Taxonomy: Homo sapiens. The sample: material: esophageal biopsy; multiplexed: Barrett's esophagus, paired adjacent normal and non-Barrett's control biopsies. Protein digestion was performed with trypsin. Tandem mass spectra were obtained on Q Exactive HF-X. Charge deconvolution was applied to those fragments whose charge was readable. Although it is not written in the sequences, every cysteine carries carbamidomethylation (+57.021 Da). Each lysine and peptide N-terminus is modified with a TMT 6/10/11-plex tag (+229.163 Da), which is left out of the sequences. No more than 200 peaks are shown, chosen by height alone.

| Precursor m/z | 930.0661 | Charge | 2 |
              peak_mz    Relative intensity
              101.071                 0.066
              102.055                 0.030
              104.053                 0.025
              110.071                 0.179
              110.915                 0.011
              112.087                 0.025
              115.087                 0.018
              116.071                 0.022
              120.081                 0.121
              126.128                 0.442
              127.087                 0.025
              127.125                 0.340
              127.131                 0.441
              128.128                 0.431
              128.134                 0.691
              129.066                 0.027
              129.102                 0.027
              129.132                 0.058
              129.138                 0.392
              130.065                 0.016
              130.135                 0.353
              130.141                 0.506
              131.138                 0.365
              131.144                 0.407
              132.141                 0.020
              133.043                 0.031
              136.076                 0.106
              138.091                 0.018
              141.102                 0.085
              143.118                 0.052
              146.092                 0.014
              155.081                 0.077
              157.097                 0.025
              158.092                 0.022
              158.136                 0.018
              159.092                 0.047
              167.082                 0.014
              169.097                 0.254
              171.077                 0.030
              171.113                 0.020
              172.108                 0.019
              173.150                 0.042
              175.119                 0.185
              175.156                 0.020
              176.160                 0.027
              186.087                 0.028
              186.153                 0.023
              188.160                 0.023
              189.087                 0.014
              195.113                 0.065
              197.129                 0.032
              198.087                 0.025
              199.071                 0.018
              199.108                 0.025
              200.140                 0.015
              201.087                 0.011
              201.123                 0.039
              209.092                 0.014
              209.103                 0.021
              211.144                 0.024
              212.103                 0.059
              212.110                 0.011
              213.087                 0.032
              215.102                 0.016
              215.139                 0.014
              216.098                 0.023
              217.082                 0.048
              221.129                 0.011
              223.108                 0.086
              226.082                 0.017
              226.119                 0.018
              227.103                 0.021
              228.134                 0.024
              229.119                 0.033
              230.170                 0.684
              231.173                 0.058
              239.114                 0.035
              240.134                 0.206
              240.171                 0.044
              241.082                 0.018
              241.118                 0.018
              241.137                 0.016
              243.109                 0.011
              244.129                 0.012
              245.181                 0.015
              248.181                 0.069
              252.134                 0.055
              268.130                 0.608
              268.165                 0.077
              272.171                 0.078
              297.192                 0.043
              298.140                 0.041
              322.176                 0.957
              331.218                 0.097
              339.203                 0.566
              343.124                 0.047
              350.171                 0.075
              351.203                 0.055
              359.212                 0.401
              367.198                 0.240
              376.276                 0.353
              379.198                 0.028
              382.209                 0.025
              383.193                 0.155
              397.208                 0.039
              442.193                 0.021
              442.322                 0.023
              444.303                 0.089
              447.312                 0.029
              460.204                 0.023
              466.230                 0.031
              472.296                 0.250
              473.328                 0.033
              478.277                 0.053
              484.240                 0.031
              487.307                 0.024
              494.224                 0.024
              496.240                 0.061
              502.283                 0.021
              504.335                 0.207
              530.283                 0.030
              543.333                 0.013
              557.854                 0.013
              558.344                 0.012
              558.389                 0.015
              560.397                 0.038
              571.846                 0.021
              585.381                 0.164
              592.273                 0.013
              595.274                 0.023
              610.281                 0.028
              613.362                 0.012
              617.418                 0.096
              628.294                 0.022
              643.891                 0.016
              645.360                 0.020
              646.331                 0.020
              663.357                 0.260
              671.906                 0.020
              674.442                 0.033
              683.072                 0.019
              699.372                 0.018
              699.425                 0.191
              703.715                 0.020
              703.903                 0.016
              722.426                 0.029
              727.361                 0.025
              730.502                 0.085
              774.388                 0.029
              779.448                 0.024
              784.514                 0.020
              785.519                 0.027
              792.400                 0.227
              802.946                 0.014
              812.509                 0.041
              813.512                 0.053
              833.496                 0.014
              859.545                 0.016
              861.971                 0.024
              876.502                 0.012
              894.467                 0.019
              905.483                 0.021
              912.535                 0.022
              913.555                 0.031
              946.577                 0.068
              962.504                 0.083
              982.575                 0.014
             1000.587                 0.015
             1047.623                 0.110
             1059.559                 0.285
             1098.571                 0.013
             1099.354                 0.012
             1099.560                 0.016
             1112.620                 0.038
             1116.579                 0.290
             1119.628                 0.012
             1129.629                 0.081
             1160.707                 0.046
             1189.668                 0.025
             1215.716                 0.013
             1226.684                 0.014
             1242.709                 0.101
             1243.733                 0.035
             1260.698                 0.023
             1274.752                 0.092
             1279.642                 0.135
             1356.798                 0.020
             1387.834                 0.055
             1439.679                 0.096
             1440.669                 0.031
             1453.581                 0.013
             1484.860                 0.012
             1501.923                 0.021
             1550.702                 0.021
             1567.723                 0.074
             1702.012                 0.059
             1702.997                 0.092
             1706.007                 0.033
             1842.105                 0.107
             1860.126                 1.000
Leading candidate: EILNLTSELLQK
Reliability: firm, 99%
Backbone bonds with an ion: 11 of 11; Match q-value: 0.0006; Source protein: Actin-histidine N-methyltransferase (SETD3, Q86TU7); Residues: 24-35; Protein's organism: Homo sapiens; Observed mass: 1858.118 Da; Stretches of unproven order: none
Interpreted peaks:
m/z 376.276: y(1)
m/z 504.335: y(2)
m/z 617.418: y(3)
m/z 730.502: y(4)
m/z 859.545: y(5)
m/z 946.577: y(6)
m/z 1047.623: y(7)
m/z 1160.707: y(8)
m/z 1274.752: y(9)
m/z 1387.834: y(10)
m/z 359.212: b(1)
m/z 472.296: b(2)
m/z 585.381: b(3)
m/z 699.425: b(4)
m/z 812.509: b(5)
m/z 913.555: b(6)
m/z 1000.587: b(7)
m/z 1129.629: b(8)
m/z 1242.709: b(9)
m/z 487.307: y(2)-17
m/z 982.575: b(7)-18
m/z 331.218: a(1)
m/z 444.303: a(2)
m/z 784.514: a(5)
m/z 101.071: immonium Q
m/z 102.055: immonium E
m/z 230.170: tag ion
m/z 126.128: tag reporter
m/z 127.125: tag reporter
m/z 127.131: tag reporter
m/z 128.128: tag reporter
m/z 128.134: tag reporter
m/z 129.132: tag reporter
m/z 129.138: tag reporter
m/z 130.135: tag reporter
m/z 130.141: tag reporter
m/z 131.138: tag reporter
m/z 131.144: tag reporter
m/z 132.141: tag reporter iso1
m/z 231.173: tag ion iso1